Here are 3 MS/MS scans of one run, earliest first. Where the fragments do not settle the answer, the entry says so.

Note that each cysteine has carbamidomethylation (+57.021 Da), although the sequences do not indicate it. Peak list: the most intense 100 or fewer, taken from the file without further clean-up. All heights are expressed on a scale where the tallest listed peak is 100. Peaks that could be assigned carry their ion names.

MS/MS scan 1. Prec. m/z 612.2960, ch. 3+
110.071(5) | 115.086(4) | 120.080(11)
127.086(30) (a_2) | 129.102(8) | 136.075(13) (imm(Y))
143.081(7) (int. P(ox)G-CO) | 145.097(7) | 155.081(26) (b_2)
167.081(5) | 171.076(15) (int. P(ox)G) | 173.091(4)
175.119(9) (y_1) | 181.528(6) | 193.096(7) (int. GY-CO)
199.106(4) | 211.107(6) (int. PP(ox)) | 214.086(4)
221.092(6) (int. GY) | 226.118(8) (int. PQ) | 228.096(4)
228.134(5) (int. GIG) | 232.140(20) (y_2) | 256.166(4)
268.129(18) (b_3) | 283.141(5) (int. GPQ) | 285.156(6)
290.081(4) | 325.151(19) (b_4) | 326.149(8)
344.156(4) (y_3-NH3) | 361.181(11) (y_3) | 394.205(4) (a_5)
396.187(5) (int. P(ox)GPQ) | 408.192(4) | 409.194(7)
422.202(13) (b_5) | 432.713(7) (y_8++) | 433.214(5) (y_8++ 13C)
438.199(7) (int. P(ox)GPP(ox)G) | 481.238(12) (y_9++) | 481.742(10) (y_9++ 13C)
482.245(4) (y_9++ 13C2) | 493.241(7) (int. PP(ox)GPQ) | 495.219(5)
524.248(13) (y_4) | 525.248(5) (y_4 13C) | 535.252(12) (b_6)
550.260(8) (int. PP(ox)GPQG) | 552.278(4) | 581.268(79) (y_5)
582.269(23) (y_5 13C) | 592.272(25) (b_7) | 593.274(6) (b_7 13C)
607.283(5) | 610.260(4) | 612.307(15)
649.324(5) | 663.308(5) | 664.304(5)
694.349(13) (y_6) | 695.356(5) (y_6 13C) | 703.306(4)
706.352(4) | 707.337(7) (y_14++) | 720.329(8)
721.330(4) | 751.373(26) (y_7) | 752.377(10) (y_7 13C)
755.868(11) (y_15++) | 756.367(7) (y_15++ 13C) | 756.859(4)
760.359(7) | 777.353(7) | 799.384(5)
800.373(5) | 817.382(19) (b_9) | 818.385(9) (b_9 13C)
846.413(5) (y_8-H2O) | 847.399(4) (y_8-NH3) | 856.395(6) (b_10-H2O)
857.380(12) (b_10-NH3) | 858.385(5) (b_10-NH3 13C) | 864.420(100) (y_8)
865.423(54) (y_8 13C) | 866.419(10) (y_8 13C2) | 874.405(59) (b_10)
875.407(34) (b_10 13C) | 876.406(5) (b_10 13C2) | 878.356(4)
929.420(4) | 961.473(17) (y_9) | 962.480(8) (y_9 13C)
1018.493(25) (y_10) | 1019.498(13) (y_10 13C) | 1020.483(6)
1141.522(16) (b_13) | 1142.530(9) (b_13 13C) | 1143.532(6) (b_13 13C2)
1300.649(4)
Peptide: GPP(ox)GPP(ox)GPQGPP(ox)GIGYEGR
Assignment confidence: 65%

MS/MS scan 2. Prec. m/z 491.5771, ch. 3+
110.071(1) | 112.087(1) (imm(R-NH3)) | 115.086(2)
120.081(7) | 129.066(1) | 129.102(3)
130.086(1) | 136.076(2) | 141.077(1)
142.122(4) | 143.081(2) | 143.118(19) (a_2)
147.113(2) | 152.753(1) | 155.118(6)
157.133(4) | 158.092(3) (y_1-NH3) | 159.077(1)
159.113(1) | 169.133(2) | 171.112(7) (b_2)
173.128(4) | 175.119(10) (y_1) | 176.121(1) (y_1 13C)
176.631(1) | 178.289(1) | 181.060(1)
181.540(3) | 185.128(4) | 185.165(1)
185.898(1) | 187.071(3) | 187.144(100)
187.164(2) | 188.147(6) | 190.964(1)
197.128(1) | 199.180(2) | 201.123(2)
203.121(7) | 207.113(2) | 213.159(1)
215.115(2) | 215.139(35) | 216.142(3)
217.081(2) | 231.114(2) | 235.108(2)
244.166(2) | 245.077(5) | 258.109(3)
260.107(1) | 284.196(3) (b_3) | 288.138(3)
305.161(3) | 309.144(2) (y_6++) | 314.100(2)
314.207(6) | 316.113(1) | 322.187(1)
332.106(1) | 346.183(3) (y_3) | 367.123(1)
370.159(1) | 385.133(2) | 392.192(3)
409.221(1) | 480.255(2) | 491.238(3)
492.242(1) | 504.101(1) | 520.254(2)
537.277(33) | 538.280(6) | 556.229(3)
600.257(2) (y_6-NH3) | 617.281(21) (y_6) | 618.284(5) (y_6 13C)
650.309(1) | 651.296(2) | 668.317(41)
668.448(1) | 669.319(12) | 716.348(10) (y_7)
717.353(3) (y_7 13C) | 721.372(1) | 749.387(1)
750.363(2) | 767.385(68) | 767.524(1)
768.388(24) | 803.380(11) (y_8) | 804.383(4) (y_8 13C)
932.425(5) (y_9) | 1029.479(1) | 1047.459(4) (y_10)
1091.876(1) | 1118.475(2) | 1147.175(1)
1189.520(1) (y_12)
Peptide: GILAADESVGT(-h2o)MGNR
Assignment confidence: 80%

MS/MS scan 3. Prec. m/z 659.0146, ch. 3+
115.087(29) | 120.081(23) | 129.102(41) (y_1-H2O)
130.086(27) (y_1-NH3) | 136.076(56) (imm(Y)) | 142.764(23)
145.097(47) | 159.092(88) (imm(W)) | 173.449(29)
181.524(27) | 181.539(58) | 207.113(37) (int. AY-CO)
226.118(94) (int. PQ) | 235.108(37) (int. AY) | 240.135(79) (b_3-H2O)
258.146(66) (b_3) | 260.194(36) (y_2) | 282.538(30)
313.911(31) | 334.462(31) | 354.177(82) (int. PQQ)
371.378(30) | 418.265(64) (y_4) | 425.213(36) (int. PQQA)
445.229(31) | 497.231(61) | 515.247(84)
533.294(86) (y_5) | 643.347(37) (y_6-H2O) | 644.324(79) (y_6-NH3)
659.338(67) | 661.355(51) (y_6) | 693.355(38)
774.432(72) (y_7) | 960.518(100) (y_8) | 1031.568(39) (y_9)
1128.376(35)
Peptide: GSIAYVPQQAWIQN(deam)GTIK
Assignment confidence: 90%
Explained intensity: 64%
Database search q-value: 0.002
Protein's organism: Mus musculus
Stretches of unproven order: G1-I3, A4-Q9, G15-T16, I17-K18

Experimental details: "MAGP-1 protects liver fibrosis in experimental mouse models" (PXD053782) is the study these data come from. The sample comes from Mus musculus. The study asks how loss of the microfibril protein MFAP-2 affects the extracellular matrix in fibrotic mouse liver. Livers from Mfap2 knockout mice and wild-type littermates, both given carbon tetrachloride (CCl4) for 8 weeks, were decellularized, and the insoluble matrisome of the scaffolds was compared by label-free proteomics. Experimental condition: material: liver extracellular matrix scaffold; genotype: wild type (Mfap2+/+ littermate); treatment: carbon tetrachloride (CCl4) injection; time: 8 weeks of CCl4; extract: decellularized insoluble matrix, in-solution digest. Digestion of the proteins employed trypsin. Peptides were fragmented with HCD and the spectra were recorded on LTQ Orbitrap Elite.